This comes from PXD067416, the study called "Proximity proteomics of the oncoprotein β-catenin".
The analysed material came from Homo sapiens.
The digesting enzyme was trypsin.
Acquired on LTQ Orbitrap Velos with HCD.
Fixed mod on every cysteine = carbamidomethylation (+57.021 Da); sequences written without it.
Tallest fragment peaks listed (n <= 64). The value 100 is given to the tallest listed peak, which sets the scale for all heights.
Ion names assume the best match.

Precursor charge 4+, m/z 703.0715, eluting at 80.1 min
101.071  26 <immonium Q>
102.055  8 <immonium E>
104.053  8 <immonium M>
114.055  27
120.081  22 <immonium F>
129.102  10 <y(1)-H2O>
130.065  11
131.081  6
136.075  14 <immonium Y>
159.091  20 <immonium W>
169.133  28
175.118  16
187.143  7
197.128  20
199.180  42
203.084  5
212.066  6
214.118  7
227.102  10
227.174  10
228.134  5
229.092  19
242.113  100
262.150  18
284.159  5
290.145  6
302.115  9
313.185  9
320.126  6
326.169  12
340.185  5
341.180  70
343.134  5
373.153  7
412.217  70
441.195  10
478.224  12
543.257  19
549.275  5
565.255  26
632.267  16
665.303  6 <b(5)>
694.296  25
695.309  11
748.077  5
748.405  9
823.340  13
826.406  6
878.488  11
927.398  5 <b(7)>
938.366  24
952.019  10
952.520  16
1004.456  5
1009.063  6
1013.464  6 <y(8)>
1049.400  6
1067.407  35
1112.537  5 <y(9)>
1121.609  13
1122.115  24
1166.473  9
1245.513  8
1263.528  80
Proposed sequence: KNQMYFDWGPGEMLVCETSFNKK (60%)
Neutral mass: 2808.257 Da